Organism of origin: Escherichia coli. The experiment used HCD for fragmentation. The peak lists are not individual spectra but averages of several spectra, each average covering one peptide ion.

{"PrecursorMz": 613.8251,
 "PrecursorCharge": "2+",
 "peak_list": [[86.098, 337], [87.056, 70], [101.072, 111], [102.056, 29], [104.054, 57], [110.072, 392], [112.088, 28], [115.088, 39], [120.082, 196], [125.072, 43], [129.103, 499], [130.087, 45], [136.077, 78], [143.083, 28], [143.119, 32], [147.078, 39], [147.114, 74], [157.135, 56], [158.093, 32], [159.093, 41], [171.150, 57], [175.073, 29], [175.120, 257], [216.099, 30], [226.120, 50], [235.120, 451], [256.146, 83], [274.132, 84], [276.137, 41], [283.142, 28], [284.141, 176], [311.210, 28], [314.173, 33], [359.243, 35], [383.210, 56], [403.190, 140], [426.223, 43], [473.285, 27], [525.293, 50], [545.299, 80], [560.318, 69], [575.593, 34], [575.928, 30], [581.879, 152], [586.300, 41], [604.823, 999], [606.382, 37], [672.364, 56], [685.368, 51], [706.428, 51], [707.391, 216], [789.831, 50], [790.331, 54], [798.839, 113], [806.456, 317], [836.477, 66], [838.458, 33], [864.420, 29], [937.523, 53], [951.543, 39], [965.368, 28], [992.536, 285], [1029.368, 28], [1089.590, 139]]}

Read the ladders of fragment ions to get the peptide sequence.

The neutral mass calculated from the precursor m/z 613.8251 and charge 2+ is 1225.636 Da.

From a start of water plus a proton (19.018), the y ions read from the C-terminal end:
y1 175.120: +156.102 = R
y(n) 473.285: +298.165 = an unread stretch
y(n) 560.318: +87.033 = S
y(n) 707.391: +147.073 = F
y(n) 806.456: +99.065 = V
y(n) 992.536: +186.080 = W
y(n) 1089.590: +97.054 = P
From the final y ion to the whole peptide (MH+): 137.05 = H

These singly charged ions give only part of the sequence: HPWVFS[298.165]R.

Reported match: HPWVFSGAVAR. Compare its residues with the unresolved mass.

- GAVA: calculated 298.164, observed 298.165
Total: 1225.636 Da calculated, 1225.636 Da from the precursor.

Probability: 0.99
Labelled peaks:
604.823  precursor-18^2
235.120  b2
110.072  H immonium
806.456  y8
992.536  y9
175.120  y1
707.391  y7
120.082  F immonium
284.141  PW internal
403.190  b3-18
1089.590  y10
256.146  PW-28 internal
545.299  y10^2
560.318  y6
383.210  PWV internal
159.093  W immonium
158.093  y1-17
216.099  SGA internal
864.420  b8-18
112.088  R-17 immonium
473.285  y5